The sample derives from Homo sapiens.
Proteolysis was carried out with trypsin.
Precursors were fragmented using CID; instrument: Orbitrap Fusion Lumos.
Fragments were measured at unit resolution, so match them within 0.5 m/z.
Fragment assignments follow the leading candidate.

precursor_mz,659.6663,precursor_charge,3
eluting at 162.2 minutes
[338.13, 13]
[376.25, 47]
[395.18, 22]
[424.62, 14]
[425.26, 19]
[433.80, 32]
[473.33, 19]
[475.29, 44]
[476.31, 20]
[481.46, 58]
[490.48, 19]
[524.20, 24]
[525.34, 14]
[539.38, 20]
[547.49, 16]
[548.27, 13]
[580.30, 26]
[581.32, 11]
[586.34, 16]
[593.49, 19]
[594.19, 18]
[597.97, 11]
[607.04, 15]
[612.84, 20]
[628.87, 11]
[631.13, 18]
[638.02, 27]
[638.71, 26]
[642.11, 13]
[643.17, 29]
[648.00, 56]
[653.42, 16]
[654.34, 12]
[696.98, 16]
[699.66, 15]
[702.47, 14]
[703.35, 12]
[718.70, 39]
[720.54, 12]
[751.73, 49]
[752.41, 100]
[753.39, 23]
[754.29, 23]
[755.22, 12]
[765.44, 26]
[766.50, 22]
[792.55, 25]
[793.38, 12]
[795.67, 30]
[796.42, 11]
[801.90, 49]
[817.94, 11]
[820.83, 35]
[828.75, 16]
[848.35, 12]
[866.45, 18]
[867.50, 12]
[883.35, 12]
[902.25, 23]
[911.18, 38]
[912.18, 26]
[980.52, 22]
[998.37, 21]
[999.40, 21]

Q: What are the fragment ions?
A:
338.13 y2 +YR
395.18 y3 +G
524.20 y4 +E
653.42 y5 +E
754.29 y6 +T
883.35 y7 +E
998.37 y8 +D
607.04 y10^2 +TL
765.44 b5
866.45 b6 +T
490.48 b7^2 +L
820.83 b13^2
902.25 b14^2 +Y
481.46 b7-H2O^2
755.22 y6+i
867.50 b6+i

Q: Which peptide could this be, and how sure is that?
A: (+229.16)-AAFFVTLDETEEGYR
Probability correct: 99%